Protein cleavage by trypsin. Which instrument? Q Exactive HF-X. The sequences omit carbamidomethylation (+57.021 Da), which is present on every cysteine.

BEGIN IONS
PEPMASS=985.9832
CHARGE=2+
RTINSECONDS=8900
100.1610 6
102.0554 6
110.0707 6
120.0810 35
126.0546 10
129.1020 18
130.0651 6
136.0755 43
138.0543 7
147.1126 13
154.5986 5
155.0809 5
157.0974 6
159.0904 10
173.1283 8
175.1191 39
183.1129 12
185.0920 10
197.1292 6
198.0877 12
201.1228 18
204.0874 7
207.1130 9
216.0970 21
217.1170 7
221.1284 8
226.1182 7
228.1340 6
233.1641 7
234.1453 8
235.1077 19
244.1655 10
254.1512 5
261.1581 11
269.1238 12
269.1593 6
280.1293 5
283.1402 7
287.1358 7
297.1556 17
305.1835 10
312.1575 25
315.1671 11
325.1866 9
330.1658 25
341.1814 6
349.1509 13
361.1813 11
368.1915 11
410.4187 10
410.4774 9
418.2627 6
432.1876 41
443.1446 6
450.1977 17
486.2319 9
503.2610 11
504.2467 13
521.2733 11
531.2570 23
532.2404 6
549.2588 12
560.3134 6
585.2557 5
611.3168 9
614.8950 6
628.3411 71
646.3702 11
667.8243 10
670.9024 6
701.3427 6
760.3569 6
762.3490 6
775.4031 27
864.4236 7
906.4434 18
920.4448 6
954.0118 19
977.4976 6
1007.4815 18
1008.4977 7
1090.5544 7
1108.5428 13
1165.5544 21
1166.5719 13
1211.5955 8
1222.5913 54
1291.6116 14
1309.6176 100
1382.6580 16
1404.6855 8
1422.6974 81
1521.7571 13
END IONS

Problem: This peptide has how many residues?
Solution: It contains 19 residues.

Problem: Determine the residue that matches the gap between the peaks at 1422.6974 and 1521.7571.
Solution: The match is valine (V): gap 99.0597, residue mass 99.0684.

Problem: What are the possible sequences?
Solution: YANTVLSGGTTMFPGIADR - firm, 99%

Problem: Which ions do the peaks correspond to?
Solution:
120.0810: Imm-F
136.0755: Imm-Y
155.0809: PG internal
173.1283: TV-CO internal
175.1191: y(1)
183.1129: TV-H2O internal
198.0877: NT-H2O internal
201.1228: TV internal
207.1130: a(2)
216.0970: NT internal
235.1077: b(2)
269.1238: ANT-H2O internal
287.1358: ANT internal
297.1556: NTV-H2O internal
315.1671: NTV internal
349.1509: b(3)
361.1813: y(3)
432.1876: b(4)-H2O
450.1977: b(4)
504.2467: y(9)++
521.2733: a(5)
531.2570: b(5)-H2O
532.2404: b(5)-NH3
549.2588: b(5)
611.3168: y(6)-NH3
628.3411: y(6)
775.4031: y(7)
906.4434: y(8)
1007.4815: y(9)
1090.5544: y(10)-H2O
1108.5428: y(10)
1165.5544: y(11)
1222.5913: y(12)
1291.6116: y(13)-H2O
1309.6176: y(13)
1404.6855: y(14)-H2O
1422.6974: y(14)
1521.7571: y(15)

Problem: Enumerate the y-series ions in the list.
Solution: y1, y3, y6, y7, y8, y9, y10, y11, y12, y13, y14 and y15.